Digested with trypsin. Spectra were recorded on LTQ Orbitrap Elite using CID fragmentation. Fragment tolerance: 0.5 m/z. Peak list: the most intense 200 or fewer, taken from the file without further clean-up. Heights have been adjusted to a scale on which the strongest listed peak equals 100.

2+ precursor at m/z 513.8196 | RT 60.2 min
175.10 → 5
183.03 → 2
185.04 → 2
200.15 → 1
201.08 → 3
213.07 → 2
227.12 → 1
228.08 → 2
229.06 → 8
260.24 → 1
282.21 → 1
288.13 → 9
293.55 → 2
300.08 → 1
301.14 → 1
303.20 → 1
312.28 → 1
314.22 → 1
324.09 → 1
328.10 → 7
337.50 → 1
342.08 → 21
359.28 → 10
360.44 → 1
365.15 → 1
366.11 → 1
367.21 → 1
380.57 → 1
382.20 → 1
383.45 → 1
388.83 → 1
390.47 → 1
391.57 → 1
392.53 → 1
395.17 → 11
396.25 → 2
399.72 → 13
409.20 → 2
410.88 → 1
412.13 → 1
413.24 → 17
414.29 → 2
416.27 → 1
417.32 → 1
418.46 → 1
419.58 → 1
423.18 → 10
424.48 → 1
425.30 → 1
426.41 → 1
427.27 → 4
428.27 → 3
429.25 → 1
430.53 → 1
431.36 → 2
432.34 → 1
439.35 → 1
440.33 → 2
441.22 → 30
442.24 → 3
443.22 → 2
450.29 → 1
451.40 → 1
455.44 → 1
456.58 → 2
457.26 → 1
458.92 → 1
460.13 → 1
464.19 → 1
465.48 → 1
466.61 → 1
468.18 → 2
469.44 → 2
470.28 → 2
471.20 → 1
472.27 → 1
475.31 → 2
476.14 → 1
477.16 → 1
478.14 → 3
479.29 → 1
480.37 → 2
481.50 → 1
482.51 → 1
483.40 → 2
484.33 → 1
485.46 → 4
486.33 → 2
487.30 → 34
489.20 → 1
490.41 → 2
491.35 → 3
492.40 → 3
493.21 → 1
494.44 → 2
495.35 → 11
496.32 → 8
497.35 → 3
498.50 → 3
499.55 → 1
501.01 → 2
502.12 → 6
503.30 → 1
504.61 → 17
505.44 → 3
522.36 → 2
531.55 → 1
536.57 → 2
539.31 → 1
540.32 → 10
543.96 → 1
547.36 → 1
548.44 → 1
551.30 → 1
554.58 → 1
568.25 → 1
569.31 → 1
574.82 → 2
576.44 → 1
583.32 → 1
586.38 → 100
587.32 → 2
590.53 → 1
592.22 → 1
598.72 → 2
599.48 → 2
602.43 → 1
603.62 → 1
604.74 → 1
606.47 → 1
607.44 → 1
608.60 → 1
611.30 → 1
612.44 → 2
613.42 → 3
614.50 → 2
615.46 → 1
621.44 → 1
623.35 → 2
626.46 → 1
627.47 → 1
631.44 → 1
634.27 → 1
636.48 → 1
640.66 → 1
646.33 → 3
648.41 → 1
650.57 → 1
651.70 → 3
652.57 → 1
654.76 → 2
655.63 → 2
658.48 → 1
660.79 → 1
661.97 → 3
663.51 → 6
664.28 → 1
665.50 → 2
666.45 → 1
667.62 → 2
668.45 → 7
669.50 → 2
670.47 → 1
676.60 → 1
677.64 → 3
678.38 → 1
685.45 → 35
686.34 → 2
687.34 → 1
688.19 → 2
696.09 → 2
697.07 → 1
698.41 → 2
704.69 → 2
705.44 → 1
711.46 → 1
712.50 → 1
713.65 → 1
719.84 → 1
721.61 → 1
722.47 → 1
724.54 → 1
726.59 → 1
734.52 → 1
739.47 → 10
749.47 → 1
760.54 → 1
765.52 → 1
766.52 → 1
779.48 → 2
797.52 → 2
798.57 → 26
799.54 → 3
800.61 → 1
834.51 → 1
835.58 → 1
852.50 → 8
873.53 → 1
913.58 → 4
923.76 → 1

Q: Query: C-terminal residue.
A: It is arginine (R).

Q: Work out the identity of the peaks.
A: 175.10 = y1 +R, 288.13 = y2 +L, 359.28 = y3 +A, 487.30 = y4 +Q, 586.38 = y5 +V, 685.45 = y6 +V, 798.57 = y7 +L, 399.72 = y7 2+, 913.58 = y8 +D, 229.06 = b2 +LD, 342.08 = b3 +L, 441.22 = b4 +V, 540.32 = b5 +V, 739.47 = b7 +QA, 852.50 = b8 +L, 470.28 = y4-NH3, 423.18 = b4-H2O, 201.08 = a2, 413.24 = a4, 504.61 = p-H2O 2+, 360.44 = y3 isotope, 442.24 = b4 isotope, 471.20 = y4-NH3 isotope, 587.32 = y5 isotope, 686.34 = y6 isotope, 799.54 = y7 isotope

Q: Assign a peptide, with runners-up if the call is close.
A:
- LDLVVQALR (99%)

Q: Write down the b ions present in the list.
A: b2, b3, b4, b5, b7 and b8.

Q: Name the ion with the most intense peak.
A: That peak, m/z 586.38, is y5: the last 5 residues (VQALR), charge 1+.

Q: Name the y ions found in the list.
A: y1, y2, y3, y4, y5, y6, y7 and y8.